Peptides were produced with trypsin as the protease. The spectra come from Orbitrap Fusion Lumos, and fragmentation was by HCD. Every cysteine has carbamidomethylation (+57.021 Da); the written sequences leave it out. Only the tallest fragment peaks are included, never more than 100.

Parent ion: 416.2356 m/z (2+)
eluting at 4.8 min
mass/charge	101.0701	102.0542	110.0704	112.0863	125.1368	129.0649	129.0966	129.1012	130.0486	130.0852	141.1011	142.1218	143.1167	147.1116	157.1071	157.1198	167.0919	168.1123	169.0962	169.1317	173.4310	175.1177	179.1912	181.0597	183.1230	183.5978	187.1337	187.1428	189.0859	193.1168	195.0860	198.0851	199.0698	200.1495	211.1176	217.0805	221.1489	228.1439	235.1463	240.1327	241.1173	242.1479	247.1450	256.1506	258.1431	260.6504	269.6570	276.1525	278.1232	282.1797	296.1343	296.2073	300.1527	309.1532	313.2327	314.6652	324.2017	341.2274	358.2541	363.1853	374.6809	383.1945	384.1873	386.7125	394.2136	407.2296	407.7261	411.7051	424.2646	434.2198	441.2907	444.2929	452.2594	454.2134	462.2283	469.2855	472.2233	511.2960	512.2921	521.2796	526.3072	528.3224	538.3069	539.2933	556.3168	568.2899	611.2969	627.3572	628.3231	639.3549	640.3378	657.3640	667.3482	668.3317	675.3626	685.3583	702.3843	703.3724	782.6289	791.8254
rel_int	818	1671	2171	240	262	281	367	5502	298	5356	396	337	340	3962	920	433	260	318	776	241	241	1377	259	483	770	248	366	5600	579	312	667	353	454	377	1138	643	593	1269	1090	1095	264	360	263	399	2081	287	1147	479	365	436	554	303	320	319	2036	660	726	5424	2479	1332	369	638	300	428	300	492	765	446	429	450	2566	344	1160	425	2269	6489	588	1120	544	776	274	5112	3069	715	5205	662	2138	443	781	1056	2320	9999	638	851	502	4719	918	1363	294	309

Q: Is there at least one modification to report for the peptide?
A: No reportable modification.

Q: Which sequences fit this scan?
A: {"RAIQSEK": "95%"}

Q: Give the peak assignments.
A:
a6 657.3640
b4 469.2855
y1-H2O 129.1012
b3 341.2274
y1-NH3 130.0852
b5 556.3168
a5 528.3224
b6 685.3583
y1 147.1116
b5-H2O 538.3069
a4 441.2907
y2-H2O 258.1431
a3 313.2327
Imm-E 102.0542
y3 363.1853
b2 228.1439
b4-NH3 452.2594
b5-H2O++ 269.6570
b2-NH3 211.1176
b4++ 235.1463
b6-NH3 668.3317
Imm-Q 101.0701
parent-NH3++ 407.7261
b3-NH3 324.2017
b5-NH3 539.2933
int. SE 217.0805
b6-H2O 667.3482
int. SE-CO 189.0859
y6 675.3626
parent-H2O++ 407.2296
y2 276.1525
int. SE-H2O 199.0698
a2 200.1495
int. IQ 242.1479
Imm-R-NH3 112.0863

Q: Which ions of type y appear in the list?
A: y1, y2, y3 and y6.